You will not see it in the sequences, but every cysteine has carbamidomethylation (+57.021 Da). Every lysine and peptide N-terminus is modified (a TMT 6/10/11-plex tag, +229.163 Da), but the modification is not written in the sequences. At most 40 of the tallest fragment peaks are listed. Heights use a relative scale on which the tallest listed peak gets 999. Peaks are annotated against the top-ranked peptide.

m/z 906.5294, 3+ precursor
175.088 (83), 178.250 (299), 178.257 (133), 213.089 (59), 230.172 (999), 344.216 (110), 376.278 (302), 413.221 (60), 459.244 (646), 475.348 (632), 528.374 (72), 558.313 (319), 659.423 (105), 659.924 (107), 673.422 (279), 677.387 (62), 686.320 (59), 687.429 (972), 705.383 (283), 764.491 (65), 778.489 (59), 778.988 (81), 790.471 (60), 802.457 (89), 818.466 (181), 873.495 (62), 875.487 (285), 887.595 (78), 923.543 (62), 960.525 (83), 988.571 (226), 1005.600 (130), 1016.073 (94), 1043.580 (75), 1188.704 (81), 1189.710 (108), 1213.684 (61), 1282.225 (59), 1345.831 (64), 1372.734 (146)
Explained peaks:
* 213.089 = DP internal
* 230.172 = whole tag
* 344.216 = b1
* 376.278 = y1
* 413.221 = PLW[+15.9949] internal
* 459.244 = b2
* 475.348 = y2
* 528.374 = GLK internal
* 558.313 = b3
* 673.422 = b8++
* 677.387 = a4
* 686.320 = PLW[+15.9949]SAD internal
* 687.429 = y4
* 705.383 = b4
* 778.489 = b10++
* 778.988 = b10++ isotope
* 790.471 = a5
* 802.457 = y5
* 818.466 = b5
* 873.495 = y6
* 875.487 = b6
* 960.525 = y7
* 988.571 = b7
* 1016.073 = b14++
* 1345.831 = b8
* 1372.734 = y10
Plausible peptides:
1. NDVFLGLKPLW[+15.9949]SADPDVK (85%)
PTMs: oxidation on W11 | Chemical formula: C118[13C]12H204N25[15N]3O34 | Monoisotopic mass: 2716.5408 Da | Source protein: DUF1330 domain-containing protein (Dhaf_0517, B8FUT8) | Residues: 74-91 | Species: Desulfitobacterium hafniense | Measured neutral mass: 2716.566 Da

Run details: In terms of species, the sample is from Desulfitobacterium hafniense DCB-2. Recorded for this sample: strain: DCB-2; material: cells; extract: OFF-Gel peptide fraction; fraction: 02. Digested with trypsin. Recorded with HCD fragmentation (instrument: Orbitrap Fusion Lumos).